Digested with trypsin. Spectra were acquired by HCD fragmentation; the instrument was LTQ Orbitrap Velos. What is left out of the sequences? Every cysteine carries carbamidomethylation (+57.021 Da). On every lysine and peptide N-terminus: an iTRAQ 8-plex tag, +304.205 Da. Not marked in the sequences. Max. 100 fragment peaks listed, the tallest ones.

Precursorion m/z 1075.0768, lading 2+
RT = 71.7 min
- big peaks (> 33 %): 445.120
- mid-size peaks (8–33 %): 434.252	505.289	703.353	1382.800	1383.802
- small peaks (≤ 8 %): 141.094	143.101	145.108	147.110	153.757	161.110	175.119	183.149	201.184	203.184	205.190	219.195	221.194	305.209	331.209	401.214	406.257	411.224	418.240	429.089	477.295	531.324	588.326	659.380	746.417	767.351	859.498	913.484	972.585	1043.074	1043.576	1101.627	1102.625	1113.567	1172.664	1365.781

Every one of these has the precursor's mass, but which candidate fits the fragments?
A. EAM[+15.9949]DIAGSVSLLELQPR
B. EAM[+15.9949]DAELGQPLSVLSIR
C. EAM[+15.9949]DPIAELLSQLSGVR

C, sequence EAM[+15.9949]DPIAELLSQLSGVR. A count of matched b and y ions gives 5 for A, 5 for B and 14 for C.

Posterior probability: 0.99
Peak annotations: {"y1+": 175.119, "intact tag": 305.209, "y3+": 331.209, "y4-NH3+": 401.214, "a1+": 406.257, "int(PIAE)": 411.224, "y4+": 418.240, "b1+": 434.252, "a2+": 477.295, "b2+": 505.289, "y5+": 531.324, "b3-CH4SO+": 588.326, "y6+": 659.380, "b4-CH4SO+": 703.353, "y7+": 746.417, "b4+": 767.351, "y8+": 859.498, "b6-CH4SO+": 913.484, "y9+": 972.585, "prec-CH4SO++": 1043.074, "y10+": 1101.627, "y10+ M+1": 1102.625, "b8-CH4SO+": 1113.567, "y11+": 1172.664, "y13-NH3+": 1365.781, "y13+": 1382.800, "y13+ M+1": 1383.802}